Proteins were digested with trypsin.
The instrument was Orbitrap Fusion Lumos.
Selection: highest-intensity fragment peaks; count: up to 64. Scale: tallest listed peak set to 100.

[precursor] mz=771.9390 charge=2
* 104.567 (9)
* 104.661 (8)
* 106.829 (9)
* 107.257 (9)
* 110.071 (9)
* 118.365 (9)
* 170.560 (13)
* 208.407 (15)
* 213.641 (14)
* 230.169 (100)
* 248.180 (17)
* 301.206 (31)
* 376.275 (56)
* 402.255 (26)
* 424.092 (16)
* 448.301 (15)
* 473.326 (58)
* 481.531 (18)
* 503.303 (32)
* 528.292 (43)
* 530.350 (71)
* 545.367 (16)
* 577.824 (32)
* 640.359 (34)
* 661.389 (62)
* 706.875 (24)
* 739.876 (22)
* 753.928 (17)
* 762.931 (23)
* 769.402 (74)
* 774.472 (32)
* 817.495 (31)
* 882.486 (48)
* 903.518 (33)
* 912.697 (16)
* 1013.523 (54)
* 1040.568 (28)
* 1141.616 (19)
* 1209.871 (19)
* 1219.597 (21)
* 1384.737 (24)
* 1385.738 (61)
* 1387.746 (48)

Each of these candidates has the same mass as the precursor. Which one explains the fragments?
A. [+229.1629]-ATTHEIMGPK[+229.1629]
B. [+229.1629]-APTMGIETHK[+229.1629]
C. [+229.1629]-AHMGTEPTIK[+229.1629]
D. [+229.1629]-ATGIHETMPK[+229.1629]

[+229.1629]-ATTHEIMGPK[+229.1629], choice A. In terms of matched b and y ions, the counts are 15 for A, 2 for B, 2 for C and 5 for D.

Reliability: confident, 99%
Annotated peaks: 376.275 y1; 473.326 y2; 530.350 y3; 661.389 y4; 774.472 y5; 903.518 y6; 1040.568 y7; 1141.616 y8; 301.206 b1; 402.255 b2; 503.303 b3; 640.359 b4; 769.402 b5; 882.486 b6; 1013.523 b7; 762.931 p-H2O 2+; 110.071 imm H; 230.169 cleaved tag